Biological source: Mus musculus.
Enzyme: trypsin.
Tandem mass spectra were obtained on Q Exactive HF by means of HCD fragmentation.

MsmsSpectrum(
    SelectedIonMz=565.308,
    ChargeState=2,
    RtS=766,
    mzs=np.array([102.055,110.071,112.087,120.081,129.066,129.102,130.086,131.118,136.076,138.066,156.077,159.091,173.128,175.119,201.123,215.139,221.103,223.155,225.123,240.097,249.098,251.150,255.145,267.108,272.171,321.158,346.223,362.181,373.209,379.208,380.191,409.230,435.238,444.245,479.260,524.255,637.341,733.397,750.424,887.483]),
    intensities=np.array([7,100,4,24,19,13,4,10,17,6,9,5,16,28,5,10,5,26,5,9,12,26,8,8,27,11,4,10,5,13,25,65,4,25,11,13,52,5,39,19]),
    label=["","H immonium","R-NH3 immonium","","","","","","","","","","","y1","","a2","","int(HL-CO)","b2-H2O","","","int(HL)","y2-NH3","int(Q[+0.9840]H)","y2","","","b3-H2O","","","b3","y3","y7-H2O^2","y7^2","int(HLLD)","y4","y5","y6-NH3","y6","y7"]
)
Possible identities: {"LQ[+0.9840]HLLDHPR": 0.98}
Molecular formula: C50H80N16O14
Matched intensity: 73%
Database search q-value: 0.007
From protein: NACHT, LRR and PYD domains-containing protein 3 (Nlrp3, Q8R4B8)
Observed mass: 1128.601 Da
Residues whose order the peaks leave open: L1-Q2